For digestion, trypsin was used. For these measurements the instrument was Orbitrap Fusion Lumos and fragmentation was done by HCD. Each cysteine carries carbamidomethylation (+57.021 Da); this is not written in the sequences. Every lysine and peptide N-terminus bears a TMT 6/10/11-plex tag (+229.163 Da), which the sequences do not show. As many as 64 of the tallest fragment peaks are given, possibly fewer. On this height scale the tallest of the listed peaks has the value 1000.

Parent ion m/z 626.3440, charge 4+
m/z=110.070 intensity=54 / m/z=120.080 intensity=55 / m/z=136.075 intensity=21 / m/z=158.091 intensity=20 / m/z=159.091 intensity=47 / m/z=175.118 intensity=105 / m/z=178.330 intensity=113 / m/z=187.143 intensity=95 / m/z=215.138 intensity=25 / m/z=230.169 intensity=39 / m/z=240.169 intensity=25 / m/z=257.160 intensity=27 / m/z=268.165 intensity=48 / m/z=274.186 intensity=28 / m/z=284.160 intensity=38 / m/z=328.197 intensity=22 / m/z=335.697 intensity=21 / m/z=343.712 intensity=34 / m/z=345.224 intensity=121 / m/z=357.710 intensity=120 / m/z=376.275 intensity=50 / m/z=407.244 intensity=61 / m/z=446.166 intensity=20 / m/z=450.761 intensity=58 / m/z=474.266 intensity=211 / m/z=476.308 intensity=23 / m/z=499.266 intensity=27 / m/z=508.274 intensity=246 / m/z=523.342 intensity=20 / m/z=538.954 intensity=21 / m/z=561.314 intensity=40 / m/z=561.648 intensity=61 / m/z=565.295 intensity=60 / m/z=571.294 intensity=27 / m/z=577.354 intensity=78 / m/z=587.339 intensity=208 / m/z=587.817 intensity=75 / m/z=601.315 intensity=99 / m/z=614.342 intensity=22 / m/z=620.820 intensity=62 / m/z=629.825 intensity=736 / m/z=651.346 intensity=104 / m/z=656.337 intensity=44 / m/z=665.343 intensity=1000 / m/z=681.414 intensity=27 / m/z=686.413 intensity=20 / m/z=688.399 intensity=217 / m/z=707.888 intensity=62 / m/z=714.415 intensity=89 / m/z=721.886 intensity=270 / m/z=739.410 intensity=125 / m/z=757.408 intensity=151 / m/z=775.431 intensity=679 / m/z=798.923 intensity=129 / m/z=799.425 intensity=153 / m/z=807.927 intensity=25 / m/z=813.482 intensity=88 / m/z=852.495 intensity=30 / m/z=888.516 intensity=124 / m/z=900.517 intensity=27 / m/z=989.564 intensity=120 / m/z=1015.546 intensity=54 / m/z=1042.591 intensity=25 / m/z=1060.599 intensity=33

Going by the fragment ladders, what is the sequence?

Precursor: m/z 626.3440; charge: 4+; neutral mass: 2501.347 Da.

y series read C-terminus first; origin at water plus a proton (19.018):
y1 175.118: +156.100 = R
y2 274.186: +99.068 = V
y3 345.224: +71.038 = A
y4 474.266: +129.042 = E
y6 688.399: +214.133 = a gap consistent with L/I + T
y7 775.431: +87.032 = S
y8 888.516: +113.085 = L/I
y9 989.564: +101.048 = T
y10 1060.599: +71.035 = A
MH+ - last y ion: 1441.76 = residues not identified by this step

b ladder, starting at 1.007 for a proton, read from the N-terminus:
b2 476.308: +475.301 = a gap consistent with F + V, after taking off the terminal +229.16
b3 577.354: +101.046 = T
b4 714.415: +137.061 = H
b5 813.482: +99.067 = V
b6 900.517: +87.035 = S
b7 1015.546: +115.029 = D

From b 1015.546, y 1060.599 and the neutral mass: 427.22 = residues not identified by this step

Reading, N- to C-terminus: [gap 475.301]THVSD[gap 427.22]ATLS[gap 214.133]EAVR (unresolved stretches are given as masses). L stands for leucine or isoleucine, which have the same mass.

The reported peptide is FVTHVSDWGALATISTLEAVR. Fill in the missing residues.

475.301: (tmt)-FV, 475.300 by calculation
427.22: WGAL, 427.222 by calculation
214.133: TL, 214.132 by calculation
Calculated mass 2501.348 Da; observed 2501.347 Da.

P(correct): 99%
Explained peaks: H immonium 110.070, F immonium 120.080, y(1)-NH3 158.091, W immonium 159.091, y(1) 175.118, internal TI-CO 187.143, internal TI 215.138, intact tag 230.169, y(2)-NH3 257.160, y(2) 274.186, y(3)-NH3 328.197, y(6)-H2O++ 335.697, y(3) 345.224, b(4)++ 357.710, b(5)++ 407.244, internal SDWG 446.166, b(6)++ 450.761, y(4) 474.266, b(2) 476.308, b(7)-H2O++ 499.266, b(7)++ 508.274, b(3) 577.354, b(8)++ 601.315, b(9)-H2O++ 620.820, b(9)++ 629.825, b(10)-H2O++ 656.337, b(10)++ 665.343, y(6) 688.399, b(4) 714.415, b(11)++ 721.886, b(12)++ 757.408, y(7) 775.431, b(13)-H2O++ 798.923, b(13)-H2O++ M+1 799.425, b(13)++ 807.927, b(5) 813.482, y(8) 888.516, b(6) 900.517, y(9) 989.564, b(7) 1015.546, y(10)-H2O 1042.591, y(10) 1060.599